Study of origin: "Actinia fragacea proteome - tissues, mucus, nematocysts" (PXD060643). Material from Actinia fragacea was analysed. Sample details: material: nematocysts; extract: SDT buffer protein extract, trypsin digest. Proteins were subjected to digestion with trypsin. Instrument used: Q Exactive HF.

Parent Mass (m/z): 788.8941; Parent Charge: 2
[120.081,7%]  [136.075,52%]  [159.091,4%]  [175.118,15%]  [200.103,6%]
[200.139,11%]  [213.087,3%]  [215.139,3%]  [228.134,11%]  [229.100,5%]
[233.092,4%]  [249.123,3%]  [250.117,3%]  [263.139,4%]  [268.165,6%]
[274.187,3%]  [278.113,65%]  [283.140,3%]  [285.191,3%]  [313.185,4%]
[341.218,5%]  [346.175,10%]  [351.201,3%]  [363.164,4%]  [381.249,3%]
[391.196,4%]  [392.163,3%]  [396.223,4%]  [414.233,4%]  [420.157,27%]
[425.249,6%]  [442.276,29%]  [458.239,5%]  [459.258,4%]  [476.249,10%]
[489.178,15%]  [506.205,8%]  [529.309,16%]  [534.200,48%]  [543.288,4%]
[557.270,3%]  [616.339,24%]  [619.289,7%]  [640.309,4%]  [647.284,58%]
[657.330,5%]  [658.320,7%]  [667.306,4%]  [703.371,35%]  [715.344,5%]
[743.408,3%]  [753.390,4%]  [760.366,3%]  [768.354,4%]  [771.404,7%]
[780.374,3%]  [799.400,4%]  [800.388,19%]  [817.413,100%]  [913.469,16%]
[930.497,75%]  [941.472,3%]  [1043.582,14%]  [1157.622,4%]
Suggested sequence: C[+39.9949]IYNLLNSSSPAVR [moderate, 70%]
Explained peaks:
175.12  y1 +R
274.19  y2 +V
442.28  y4 +PA
529.31  y5 +S
616.34  y6 +S
703.37  y7 +S
817.41  y8 +N
930.50  y9 +L
1043.58  y10 +L
1157.62  y11 +N
420.16  b3 +C[+39.9949]IY
534.20  b4 +N
647.28  b5 +L
760.37  b6 +L
425.25  y4-NH3
799.40  y8-H2O
800.39  y8-NH3
913.47  y9-NH3
229.10  a2
392.16  a3
506.21  a4
619.29  a5
780.37  parent-NH3++
200.14  int NL-CO
228.13  int NL
250.12  int YN-CO
268.17  int PAV
278.11  int YN
341.22  int NLL
391.20  int IYN
136.08  immonium Y